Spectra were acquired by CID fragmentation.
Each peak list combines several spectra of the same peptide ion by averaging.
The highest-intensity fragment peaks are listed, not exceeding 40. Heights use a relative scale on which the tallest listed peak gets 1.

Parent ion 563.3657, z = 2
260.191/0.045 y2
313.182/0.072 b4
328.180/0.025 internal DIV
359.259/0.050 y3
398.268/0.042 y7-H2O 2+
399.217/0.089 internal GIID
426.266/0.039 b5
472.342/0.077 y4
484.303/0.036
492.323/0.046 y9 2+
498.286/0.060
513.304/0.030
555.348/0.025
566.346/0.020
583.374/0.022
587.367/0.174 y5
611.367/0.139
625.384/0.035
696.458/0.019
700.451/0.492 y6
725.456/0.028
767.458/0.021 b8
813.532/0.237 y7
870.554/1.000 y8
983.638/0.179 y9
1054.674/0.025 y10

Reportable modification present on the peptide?
No, nothing to report.

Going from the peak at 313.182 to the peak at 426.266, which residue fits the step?
For a gap of 113.084, the match is leucine or isoleucine (L/I), with residue mass 113.084.

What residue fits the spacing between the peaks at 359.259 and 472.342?
The spacing of 113.083 matches leucine or isoleucine (L/I), whose residue mass is 113.084.

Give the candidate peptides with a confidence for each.
AAIGIIDIVLK
Match confidence: very high, 99%

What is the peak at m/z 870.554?
The ion at m/z 870.554 is y8, corresponding to the last 8 residues (GIIDIVLK), charge 1+.

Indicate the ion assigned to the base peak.
m/z 870.554 represents y8, namely the last 8 residues (GIIDIVLK), charge 1+.

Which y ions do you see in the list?
y2, y3, y4, y5, y6, y7, y8, y9 and y10.